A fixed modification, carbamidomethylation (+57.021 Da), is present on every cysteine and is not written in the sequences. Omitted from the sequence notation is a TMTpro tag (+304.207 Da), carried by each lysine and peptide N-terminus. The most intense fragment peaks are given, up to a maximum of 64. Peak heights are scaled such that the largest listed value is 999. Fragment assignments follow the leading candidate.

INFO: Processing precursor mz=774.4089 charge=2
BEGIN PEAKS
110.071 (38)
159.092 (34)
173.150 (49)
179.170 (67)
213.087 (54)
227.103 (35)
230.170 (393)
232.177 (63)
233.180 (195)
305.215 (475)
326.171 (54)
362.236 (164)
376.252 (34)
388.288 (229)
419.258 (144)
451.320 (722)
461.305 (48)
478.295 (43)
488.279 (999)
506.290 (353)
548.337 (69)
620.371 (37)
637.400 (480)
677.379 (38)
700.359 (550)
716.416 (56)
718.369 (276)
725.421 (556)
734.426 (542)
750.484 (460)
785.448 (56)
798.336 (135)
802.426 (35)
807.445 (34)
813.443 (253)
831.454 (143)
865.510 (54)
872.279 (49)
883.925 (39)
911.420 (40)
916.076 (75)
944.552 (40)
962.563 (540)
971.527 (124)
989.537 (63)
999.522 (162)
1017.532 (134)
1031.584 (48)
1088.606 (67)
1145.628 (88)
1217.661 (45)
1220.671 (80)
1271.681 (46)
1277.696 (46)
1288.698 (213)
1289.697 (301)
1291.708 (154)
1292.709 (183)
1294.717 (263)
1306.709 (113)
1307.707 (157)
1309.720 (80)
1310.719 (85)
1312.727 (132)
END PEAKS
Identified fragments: 451.320 y1 | 637.400 y2 | 750.484 y3 | 865.510 y4 | 962.563 y5 | 362.236 b1 | 419.258 b2 | 798.336 b5 | 911.420 b6 | 620.371 y2-NH3 | 944.552 y5-H2O | 1031.584 y6-H3PO4 | 1088.606 y7-H3PO4 | 488.279 b3-H3PO4 | 700.359 b5-H3PO4 | 813.443 b6-H3PO4 | 999.522 b7-H3PO4 | 725.421 precursor-H3PO4++ | 213.087 int PD | 326.171 int PDL | 159.092 imm(W) | 305.215 tag ion
Suggested sequence: GGS(ph)PDLWK (firm, 99%)
Molecular formula: C55[13C]14H109N12[15N]4O21P | Intensity explained: 54% | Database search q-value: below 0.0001 | Source protein: Chromosome alignment-maintaining phosphoprotein 1 (CHAMP1, Q96JM3) | Organism: Homo sapiens | Observed mass: 1546.803 Da

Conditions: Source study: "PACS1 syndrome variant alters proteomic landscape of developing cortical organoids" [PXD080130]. Source organism: Homo sapiens. Experimental condition: material: cortical organoids. Peptides were produced with trypsin as the protease. The peptide ions were fragmented by HCD; the mass spectrometer was Orbitrap Fusion Lumos.